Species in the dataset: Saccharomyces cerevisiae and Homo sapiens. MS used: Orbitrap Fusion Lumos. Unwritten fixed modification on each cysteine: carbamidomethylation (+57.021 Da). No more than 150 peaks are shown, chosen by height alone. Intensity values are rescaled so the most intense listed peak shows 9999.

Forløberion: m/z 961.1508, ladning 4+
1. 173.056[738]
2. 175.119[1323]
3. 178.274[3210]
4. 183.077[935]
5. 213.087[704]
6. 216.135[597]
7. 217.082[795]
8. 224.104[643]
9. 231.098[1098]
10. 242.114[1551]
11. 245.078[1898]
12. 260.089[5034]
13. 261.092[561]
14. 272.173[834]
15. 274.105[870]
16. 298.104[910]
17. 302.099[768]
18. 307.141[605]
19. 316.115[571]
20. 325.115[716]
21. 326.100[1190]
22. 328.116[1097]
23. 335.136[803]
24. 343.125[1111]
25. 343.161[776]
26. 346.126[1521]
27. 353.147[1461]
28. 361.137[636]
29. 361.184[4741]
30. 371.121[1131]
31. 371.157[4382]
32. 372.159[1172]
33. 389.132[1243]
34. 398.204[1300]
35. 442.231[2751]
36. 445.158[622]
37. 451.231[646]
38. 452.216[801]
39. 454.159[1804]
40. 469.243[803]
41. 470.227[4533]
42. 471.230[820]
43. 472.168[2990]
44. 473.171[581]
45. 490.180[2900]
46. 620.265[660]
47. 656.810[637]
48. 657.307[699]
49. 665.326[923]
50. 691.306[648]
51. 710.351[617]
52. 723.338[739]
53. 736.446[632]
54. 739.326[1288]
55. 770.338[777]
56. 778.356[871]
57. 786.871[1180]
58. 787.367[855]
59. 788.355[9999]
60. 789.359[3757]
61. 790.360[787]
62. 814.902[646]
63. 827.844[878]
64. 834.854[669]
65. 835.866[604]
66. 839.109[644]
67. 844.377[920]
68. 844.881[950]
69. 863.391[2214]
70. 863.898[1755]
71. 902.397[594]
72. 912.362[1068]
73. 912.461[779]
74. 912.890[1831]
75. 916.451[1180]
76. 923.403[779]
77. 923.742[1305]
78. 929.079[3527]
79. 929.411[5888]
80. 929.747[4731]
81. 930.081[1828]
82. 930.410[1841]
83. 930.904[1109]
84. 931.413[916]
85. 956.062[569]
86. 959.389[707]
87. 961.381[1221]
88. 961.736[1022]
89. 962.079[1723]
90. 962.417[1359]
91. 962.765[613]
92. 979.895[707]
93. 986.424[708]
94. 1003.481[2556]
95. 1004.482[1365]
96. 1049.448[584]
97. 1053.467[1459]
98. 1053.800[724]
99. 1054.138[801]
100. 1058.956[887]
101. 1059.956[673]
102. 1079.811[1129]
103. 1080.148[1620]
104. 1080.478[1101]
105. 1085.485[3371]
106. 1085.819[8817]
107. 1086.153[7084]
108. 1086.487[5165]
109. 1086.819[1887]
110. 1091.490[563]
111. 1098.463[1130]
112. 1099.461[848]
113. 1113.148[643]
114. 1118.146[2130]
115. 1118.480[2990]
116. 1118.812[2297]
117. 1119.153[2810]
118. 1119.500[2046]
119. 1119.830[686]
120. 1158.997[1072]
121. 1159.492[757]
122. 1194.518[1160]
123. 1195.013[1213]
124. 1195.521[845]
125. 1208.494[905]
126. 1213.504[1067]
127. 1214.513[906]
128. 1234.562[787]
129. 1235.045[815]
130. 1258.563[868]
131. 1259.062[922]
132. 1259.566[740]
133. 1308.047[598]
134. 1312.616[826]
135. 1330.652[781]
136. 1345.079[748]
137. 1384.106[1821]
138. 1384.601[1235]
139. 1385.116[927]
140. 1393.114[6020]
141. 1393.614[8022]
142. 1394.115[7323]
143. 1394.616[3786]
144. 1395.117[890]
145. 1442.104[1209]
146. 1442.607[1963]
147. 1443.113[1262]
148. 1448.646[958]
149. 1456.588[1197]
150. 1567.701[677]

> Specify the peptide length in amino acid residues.
Peptide length = 37 residues.

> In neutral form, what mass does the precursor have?
With 1.00728 as the proton mass, (m/z − 1.00728) × 4 = 3840.574 Da.

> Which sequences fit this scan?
{"SGDETPGSEVPGDKAAEEQGDDQDS(ph)EKSKPAGSDGER": "near certain"}

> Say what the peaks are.
y1 at 175.119, y3 at 361.184, y6 at 620.265, y7 at 691.306, y8 at 788.355, y9 at 916.451, y10 at 1003.481, y27 2+ at 1442.104, y32 3+ at 1118.146, b3 at 260.089, b4 at 389.132, b5 at 490.180, y8-H2O at 770.338, y13-H3PO4 2+ at 665.326, y15-H3PO4 2+ at 786.871, y16-H3PO4 2+ at 844.377, y20-H3PO4 2+ at 1058.956, y22-H3PO4 2+ at 1158.997, y23-H3PO4 2+ at 1194.518, y24-H3PO4 2+ at 1258.563, y27-H3PO4 2+ at 1393.114, b4-H2O at 371.121, b5-H2O at 472.168, a4 at 361.137, internal GD at 173.056, internal ET-H2O at 213.087, internal KS at 216.135, internal SE at 217.082, internal PGS-H2O at 224.104, internal ET at 231.098, internal PGS at 242.114, internal DE at 245.078, internal GSE at 274.105, internal GDE at 302.099, internal DET-H2O at 328.116, internal TPGS at 343.161, internal DET at 346.126, internal PGSE at 371.157, internal PGDK at 398.204, internal PGDKA at 469.243, internal PGSEV at 470.227, b3 iso1 at 261.092, internal PGSE iso1 at 372.159, internal PGSEV iso1 at 471.230, b5-H2O iso1 at 473.171, y15-H3PO4 2+ iso1 at 787.367, y8 iso1 at 789.359, y8 iso2 at 790.360, y16-H3PO4 2+ iso1 at 844.881, y10 iso1 at 1004.482, y32 3+ iso1 at 1118.480, y32 3+ iso2 at 1118.812, y32 3+ iso3 at 1119.153, y22-H3PO4 2+ iso1 at 1159.492, y23-H3PO4 2+ iso1 at 1195.013, y23-H3PO4 2+ iso2 at 1195.521, y24-H3PO4 2+ iso1 at 1259.062, y24-H3PO4 2+ iso2 at 1259.566, y27-H3PO4 2+ iso1 at 1393.614, y27-H3PO4 2+ iso2 at 1394.115, y27-H3PO4 2+ iso3 at 1394.616, y27 2+ iso1 at 1442.607, y27 2+ iso2 at 1443.113

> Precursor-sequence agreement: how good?
The computed m/z is 961.1503; the error is therefore +0.6 ppm.

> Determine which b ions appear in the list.
b3, b4 and b5.